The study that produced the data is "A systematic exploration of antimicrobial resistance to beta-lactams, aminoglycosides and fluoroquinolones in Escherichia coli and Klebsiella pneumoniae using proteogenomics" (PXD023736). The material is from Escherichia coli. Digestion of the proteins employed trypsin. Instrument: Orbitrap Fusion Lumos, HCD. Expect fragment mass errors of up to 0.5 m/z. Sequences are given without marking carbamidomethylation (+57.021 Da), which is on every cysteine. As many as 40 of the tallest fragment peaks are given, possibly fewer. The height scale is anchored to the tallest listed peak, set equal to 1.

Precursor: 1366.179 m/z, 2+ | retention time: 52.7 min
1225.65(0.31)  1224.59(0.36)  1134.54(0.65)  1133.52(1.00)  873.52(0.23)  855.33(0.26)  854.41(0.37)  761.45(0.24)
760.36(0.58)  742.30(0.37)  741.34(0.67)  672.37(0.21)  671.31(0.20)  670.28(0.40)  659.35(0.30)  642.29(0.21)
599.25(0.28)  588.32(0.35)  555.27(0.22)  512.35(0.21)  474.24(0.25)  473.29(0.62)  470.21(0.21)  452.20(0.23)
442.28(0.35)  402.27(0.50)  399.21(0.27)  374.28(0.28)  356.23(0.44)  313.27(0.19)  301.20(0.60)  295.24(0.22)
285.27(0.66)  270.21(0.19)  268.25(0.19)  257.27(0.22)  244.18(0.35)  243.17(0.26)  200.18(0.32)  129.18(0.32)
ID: FHANEAAIVAQAGYPAAVTIATNM[Oxidation]AGR
Estimated confidence: 90%
Elemental formula: C119H187N35O37S | Monoisotopic mass: 2730.3548 Da | Bond coverage: 7 of 26 | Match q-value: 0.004 | Protein's organism: Escherichia coli | Neutral mass: 2730.343 Da
Marked peaks:
* 741.34 = b_7
* 285.27 = b_2 or y_3-H2O
* 356.23 = b_3
* 670.28 = b_6
* 854.41 = b_8
* 742.30 = b_7 isotope
* 1224.59 = y_25++
* 599.25 = b_5
* 855.33 = b_8 isotope
* 452.20 = b_4-H2O
* 257.27 = a_2
* 470.21 = b_4
* 642.29 = a_6
* 671.31 = b_6 isotope